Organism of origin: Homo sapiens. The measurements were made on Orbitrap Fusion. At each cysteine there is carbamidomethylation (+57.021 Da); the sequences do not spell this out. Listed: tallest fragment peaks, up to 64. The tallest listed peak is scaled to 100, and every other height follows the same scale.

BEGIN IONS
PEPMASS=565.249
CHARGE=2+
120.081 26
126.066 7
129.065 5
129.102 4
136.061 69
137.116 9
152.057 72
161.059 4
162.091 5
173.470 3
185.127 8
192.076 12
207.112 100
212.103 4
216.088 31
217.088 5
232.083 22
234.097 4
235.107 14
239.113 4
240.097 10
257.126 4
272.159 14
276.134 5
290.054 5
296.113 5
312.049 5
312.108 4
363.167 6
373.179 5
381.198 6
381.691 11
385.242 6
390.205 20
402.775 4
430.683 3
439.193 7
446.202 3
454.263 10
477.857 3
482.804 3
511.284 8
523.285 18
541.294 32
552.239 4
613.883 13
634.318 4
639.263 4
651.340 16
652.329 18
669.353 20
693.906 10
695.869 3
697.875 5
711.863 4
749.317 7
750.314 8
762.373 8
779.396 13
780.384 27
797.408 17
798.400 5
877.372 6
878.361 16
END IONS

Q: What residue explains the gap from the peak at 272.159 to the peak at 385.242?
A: The interval measures 113.083 and matches leucine or isoleucine (L/I), residue mass 113.084.

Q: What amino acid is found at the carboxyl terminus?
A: R, arginine.

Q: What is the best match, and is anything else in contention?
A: SFQQSS(+79.97)LSR(+10.01)
P(correct): 0.95
Also possible: -

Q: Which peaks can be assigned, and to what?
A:
a2 207.112
y5-H3PO4 541.294
Imm-F 120.081
y6-H3PO4 669.353
y7-H3PO4 797.408
y7-NH3 878.361
b2 235.107
y2 272.159
y4-H3PO4 454.263
y1 185.127
y7-H2O^2 439.193
y6-H2O 749.317
y7-H2O 877.372
b3 363.167
y3 385.242
y7-H3PO4 13C 798.400
y4 552.239

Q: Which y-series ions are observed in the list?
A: y1, y2, y3 and y4.

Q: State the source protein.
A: Matrin-3 (MATR3, P43243), residues 4 to 12.

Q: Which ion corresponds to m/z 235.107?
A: For m/z 235.107, the assignment is b2: the first 2 residues (SF), charge 1+.